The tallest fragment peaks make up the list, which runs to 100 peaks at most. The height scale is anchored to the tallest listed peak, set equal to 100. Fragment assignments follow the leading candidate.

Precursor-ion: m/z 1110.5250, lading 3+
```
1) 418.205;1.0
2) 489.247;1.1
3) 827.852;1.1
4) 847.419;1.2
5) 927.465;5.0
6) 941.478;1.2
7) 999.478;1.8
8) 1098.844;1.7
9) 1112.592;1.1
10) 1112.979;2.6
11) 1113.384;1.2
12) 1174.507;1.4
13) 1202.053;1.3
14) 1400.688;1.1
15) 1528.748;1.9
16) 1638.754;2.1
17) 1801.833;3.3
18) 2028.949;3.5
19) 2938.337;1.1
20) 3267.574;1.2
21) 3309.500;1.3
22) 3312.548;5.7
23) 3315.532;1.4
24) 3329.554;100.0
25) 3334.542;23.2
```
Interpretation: unidentified
Observed mass: 3328.553 Da

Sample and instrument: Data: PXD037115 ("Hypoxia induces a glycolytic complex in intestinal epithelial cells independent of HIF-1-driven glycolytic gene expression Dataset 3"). Organism: Homo sapiens. Peptides were produced with trypsin as the protease. Data acquired on Q Exactive. Processing: isotope clusters collapsed and converted to charge 1; other peaks left as measured.